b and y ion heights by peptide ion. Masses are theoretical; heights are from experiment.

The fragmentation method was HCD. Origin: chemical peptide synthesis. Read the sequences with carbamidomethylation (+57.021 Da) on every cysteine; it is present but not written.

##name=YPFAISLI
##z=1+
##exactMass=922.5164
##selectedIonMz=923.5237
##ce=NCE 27
245.19; 0.03 = y2+
261.12; 0.19 = b2+
332.22; 0.03 = y3+
408.19; 0.28 = b3+
445.30; 0.02 = y4+
479.23; 1.00 = b4+
592.31; 0.78 = b5+
663.41; 0.02 = y6+
679.34; 0.43 = b6+
760.46; 0.10 = y7+
792.43; 0.31 = b7+
//

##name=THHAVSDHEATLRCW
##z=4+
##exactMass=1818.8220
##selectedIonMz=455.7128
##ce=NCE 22
188.59; 0.05 = b3++
205.10; 0.08 = y1+
224.11; 0.07 = b4++
239.11; 0.16 = b2+
273.64; 0.20 = b5++
295.80; 0.18 = b8+++
317.16; 0.03 = b6++
317.66; 0.02 = y4++
338.82; 1.00 = b9+++
362.50; 0.85 = b10+++
365.13; 0.07 = y2+
368.18; 0.09 = y5++
374.67; 0.07 = b7++
376.17; 0.25 = b3+
396.18; 0.14 = b11+++
396.51; 0.08 = y9+++
403.70; 0.05 = y6++
443.20; 0.51 = b8++
447.21; 0.30 = b4+
458.55; 0.02 = y11+++
468.22; 0.03 = y7++
482.23; 0.02 = y12+++
485.91; 0.10 = b13+++
507.72; 0.19 = b9++
521.23; 0.27 = y3+
527.91; 0.13 = y13+++
536.75; 0.10 = y8++
539.25; 0.21 = b14+++
543.24; 0.13 = b10++
573.60; 0.33 = y14+++
593.77; 0.14 = b11++
594.27; 0.08 = y9++
634.31; 0.28 = y4+
637.78; 0.82 = y10++
687.32; 0.14 = y11++
722.84; 0.07 = y12++
735.36; 0.52 = y5+
748.34; 0.09 = b7+
806.40; 0.35 = y6+
935.44; 0.07 = y7+
//

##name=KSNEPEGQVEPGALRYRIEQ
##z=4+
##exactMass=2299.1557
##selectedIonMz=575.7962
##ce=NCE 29
147.08; 0.02 = y1+
216.13; 0.01 = b2+
230.11; 0.01 = b4++
278.64; 0.01 = b5++
330.18; 0.02 = b3+
343.16; 0.03 = b6++
371.67; 0.03 = b7++
401.56; 0.09 = y10+++
432.74; 0.01 = y6++
435.70; 0.03 = b8++
459.22; 0.19 = b4+
485.24; 0.02 = b9++
489.28; 0.01 = y7++
520.28; 0.01 = y13+++
524.80; 0.01 = y8++
545.30; 0.01 = y4+
549.76; 0.01 = b10++
553.31; 0.05 = y9++
556.27; 0.03 = b5+
601.84; 1.00 = y10++
614.65; 0.04 = y16+++
666.36; 0.41 = y11++
685.32; 0.12 = b6+
708.37; 0.01 = y5+
715.89; 0.46 = y12++
742.34; 0.05 = b7+
779.92; 0.04 = y13++
808.43; 0.12 = y14++
870.40; 0.13 = b8+
872.95; 0.01 = y15++
921.48; 0.01 = y16++
969.46; 0.03 = b9+
1098.51; 0.01 = b10+
//

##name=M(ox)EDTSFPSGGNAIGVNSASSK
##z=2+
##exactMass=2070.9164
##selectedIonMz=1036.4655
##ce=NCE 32
147.11; 0.04 = y1+
234.14; 0.07 = y2+
277.09; 0.32 = b2+
321.18; 0.17 = y3+
392.11; 0.38 = b3+
392.21; 0.10 = y4+
479.25; 0.14 = y5+
493.16; 0.26 = b4+
580.19; 0.07 = b5+
593.29; 0.39 = y6+
673.34; 0.08 = y15++
692.36; 0.10 = y7+
727.26; 0.06 = b6+
746.87; 0.04 = y16++
749.38; 0.69 = y8+
862.46; 0.22 = y9+
933.50; 0.12 = y10+
1047.54; 0.04 = y11+
1104.56; 0.05 = y12+
1161.59; 0.13 = y13+
1248.62; 0.12 = y14+
1345.67; 1.00 = y15+
1492.74; 0.10 = y16+
1579.77; 0.06 = y17+
//

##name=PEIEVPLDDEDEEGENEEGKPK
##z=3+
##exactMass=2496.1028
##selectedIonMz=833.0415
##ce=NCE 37
147.11; 0.11 = y1+
227.10; 1.00 = b2+
244.17; 0.54 = y2+
340.19; 0.36 = b3+
372.26; 0.06 = y3+
429.28; 0.17 = y4+
469.23; 0.63 = b4+
494.24; 0.02 = y9++
558.32; 0.09 = y5+
568.30; 0.30 = b5+
665.35; 0.03 = b6+
687.37; 0.05 = y6+
801.41; 0.09 = y7+
930.45; 0.03 = y8+
965.41; 0.04 = y17++
987.47; 0.15 = y9+
1116.52; 0.06 = y10+
1245.56; 0.04 = y11+
1360.59; 0.03 = y12+
1489.63; 0.02 = y13+
1604.66; 0.01 = y14+
1719.68; 0.02 = y15+
//

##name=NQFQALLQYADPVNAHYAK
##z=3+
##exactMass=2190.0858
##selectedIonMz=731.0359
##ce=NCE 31
147.11; 0.30 = y1+
218.15; 0.11 = y2+
243.11; 0.66 = b2+
381.21; 0.15 = y3+
390.18; 0.24 = b3+
450.24; 0.46 = y8++
507.75; 0.16 = y9++
518.27; 0.15 = y4+
589.27; 0.13 = b5+
702.36; 0.30 = b6+
703.35; 0.46 = y6+
802.42; 0.19 = y7+
815.44; 0.15 = b7+
899.47; 1.00 = y8+
901.47; 0.17 = y16++
943.50; 0.14 = b8+
975.00; 0.08 = y17++
1014.50; 0.37 = y9+
1085.54; 0.46 = y10+
1248.60; 0.26 = y11+
1376.66; 0.09 = y12+
//

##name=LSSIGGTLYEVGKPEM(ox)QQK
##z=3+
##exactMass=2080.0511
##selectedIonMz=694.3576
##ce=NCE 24
147.11; 0.01 = y1+
201.12; 0.20 = b2+
275.17; 0.01 = y2+
288.16; 0.06 = b3+
388.68; 0.01 = y6++
401.24; 0.03 = b4+
452.73; 0.01 = y7++
458.26; 0.01 = b5+
481.24; 0.01 = y8++
515.28; 0.01 = b6+
530.78; 0.01 = y9++
550.27; 0.01 = y4+
595.30; 0.01 = y10++
676.83; 0.05 = y11++
733.37; 0.05 = y12++
776.36; 0.06 = y6+
783.90; 0.04 = y13++
812.41; 0.20 = y14++
840.92; 1.00 = y15++
897.46; 0.15 = y16++
904.46; 0.02 = y7+
940.97; 0.41 = y17++
961.48; 0.03 = y8+
984.49; 0.20 = y18++
1060.55; 0.02 = y9+
1189.59; 0.01 = y10+
1352.65; 0.01 = y11+
//

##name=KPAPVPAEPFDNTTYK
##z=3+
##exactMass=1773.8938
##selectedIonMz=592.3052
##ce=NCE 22
147.11; 0.01 = y1+
226.15; 0.01 = b2+
247.16; 0.01 = b5++
295.69; 0.09 = b6++
297.19; 0.01 = b3+
310.18; 0.01 = y2+
331.21; 0.05 = b7++
371.17; 0.01 = y6++
394.24; 0.01 = b4+
395.73; 0.16 = b8++
411.22; 0.01 = y3+
444.25; 0.04 = b9++
444.71; 0.01 = y7++
493.23; 1.00 = y8++
493.31; 0.19 = b5+
512.27; 0.01 = y4+
517.79; 0.01 = b10++
557.76; 0.02 = y9++
575.30; 0.01 = b11++
590.37; 0.01 = b6+
626.31; 0.01 = y5+
632.32; 0.01 = b12++
641.80; 0.04 = y11++
661.40; 0.09 = b7+
682.85; 0.01 = b13++
733.37; 0.01 = b14++
739.86; 0.01 = y13++
741.34; 0.04 = y6+
775.38; 0.01 = y14++
790.45; 0.23 = b8+
814.90; 0.01 = b15++
823.91; 0.01 = y15++
888.41; 0.03 = y7+
985.46; 0.17 = y8+
1114.51; 0.01 = y9+
1185.54; 0.01 = y10+
1282.59; 0.01 = y11+
//

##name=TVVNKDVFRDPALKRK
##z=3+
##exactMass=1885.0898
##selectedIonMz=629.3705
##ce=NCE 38
147.11; 0.34 = y1+
201.12; 0.88 = b2+
300.19; 0.04 = b3+
303.21; 0.08 = y2+
356.75; 0.15 = y6++
431.31; 0.05 = y3+
492.31; 0.04 = y8++
587.81; 0.04 = b10++
615.38; 0.38 = y10++
672.89; 0.46 = y11++
712.48; 1.00 = y6+
736.94; 0.24 = y12++
793.96; 0.57 = y13++
827.51; 0.07 = y7+
843.49; 0.69 = y14++
//

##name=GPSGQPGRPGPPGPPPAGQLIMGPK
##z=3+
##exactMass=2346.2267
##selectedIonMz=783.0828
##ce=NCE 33
147.11; 0.10 = y1+
155.08; 0.25 = b2+
242.11; 0.10 = b3+
244.17; 0.19 = y2+
301.19; 0.30 = y3+
427.19; 0.06 = b5+
432.23; 0.23 = y4+
494.75; 0.08 = b11++
524.25; 0.09 = b6+
543.28; 0.05 = b12++
545.31; 0.05 = y5+
554.81; 0.06 = y11++
571.79; 0.04 = b13++
603.34; 0.05 = y12++
620.32; 0.06 = b14++
752.89; 0.04 = b17++
834.42; 0.06 = b9+
845.43; 0.12 = b19++
901.97; 0.07 = b20++
912.50; 1.00 = y19++
988.50; 0.06 = b11+
1011.57; 0.13 = y10+
1097.08; 0.11 = y23++
1108.62; 0.12 = y11+
1205.67; 0.05 = y12+
//

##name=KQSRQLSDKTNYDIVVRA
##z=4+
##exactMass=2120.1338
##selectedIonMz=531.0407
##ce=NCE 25
279.19; 0.03 = y5++
345.22; 0.24 = y3+
371.22; 0.03 = b6++
429.57; 0.05 = b11+++
444.29; 0.53 = y4+
472.25; 0.05 = b8++
475.26; 0.06 = y8++
483.92; 0.08 = b12+++
522.26; 1.00 = b13+++
536.30; 0.07 = b9++
557.38; 0.40 = y5+
559.96; 0.28 = b14+++
586.82; 0.04 = b10++
592.98; 0.06 = b15+++
593.32; 0.08 = y15+++
622.33; 0.33 = y16+++
643.84; 0.08 = b11++
665.02; 0.89 = y17+++
672.40; 0.30 = y6+
690.86; 0.07 = y12++
725.38; 0.04 = b12++
782.89; 0.14 = b13++
835.47; 0.06 = y7+
839.43; 0.05 = b14++
//

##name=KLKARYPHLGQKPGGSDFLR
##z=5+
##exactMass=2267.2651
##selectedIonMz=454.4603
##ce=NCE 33
175.12; 1.00 = y1+
242.19; 0.05 = b2+
288.20; 0.68 = y2+
424.72; 0.17 = y8++
435.27; 0.41 = y3+
488.76; 0.22 = y9++
497.80; 0.29 = b8++
550.30; 0.31 = y4+
581.30; 0.41 = y11++
582.85; 0.09 = b10++
633.67; 0.11 = y17+++
637.33; 0.18 = y5+
637.85; 0.25 = y12++
646.88; 0.15 = b11++
676.37; 0.14 = y18+++
694.35; 0.18 = y6+
751.37; 0.30 = y7+
848.43; 0.98 = y8+
//

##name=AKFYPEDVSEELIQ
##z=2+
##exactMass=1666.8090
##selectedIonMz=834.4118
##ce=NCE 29
147.08; 1.00 = y1+
200.14; 0.07 = b2+
260.16; 0.53 = y2+
347.21; 0.04 = b3+
373.24; 0.03 = y3+
475.73; 0.01 = b8++
502.29; 0.01 = y4+
510.27; 0.24 = b4+
519.25; 0.01 = b9++
583.77; 0.04 = b10++
607.32; 0.01 = b5+
648.29; 0.15 = b11++
704.84; 0.06 = b12++
718.36; 0.01 = y6+
736.37; 0.04 = b6+
761.38; 0.02 = b13++
851.39; 0.07 = b7+
932.46; 0.03 = y8+
950.46; 0.14 = b8+
1037.49; 0.05 = b9+
1158.55; 0.04 = y10+
1166.54; 0.10 = b10+
1295.58; 0.43 = b11+
1408.66; 0.57 = b12+
1521.75; 0.22 = b13+
//